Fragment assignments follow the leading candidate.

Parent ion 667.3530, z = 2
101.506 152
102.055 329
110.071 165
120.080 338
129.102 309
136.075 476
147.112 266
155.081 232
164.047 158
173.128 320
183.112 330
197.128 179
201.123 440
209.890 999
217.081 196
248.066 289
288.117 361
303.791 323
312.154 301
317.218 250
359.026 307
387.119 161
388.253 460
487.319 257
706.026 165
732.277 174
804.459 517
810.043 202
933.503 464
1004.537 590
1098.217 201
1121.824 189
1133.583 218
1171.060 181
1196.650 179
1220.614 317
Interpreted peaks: y10 at 1004.537, y8 at 804.459, y9 at 933.503, y4 at 388.253, b2 at 201.123, internal SEA at 288.117, b2-H2O at 183.112, Imm-E at 102.055, a2 at 173.128, y12 at 1220.614, y1-H2O at 129.102, b3-H2O at 312.154, y1 at 147.112, y5 at 487.319, y3 at 317.218, y11 at 1133.583, internal SE at 217.081
Assignment: LSEAESMVVAGIK
Conf.: 0.99
Modifications: none
Calculated monoisotopic mass: 1332.6959 Da
Share of listed intensity explained: 54%
Protein match: Uncharacterized protein LOC116290248 (LOC116290248, A0A6P8HKI2)
Residues the ladder does not order: S6-V8, G11-I12

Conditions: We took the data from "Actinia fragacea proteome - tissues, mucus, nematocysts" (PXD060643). Organism of origin: Actinia fragacea. Sample details: extract: SDT buffer protein extract, trypsin digest. Digestion of the proteins employed trypsin. Spectra were recorded on Q Exactive HF using HCD fragmentation.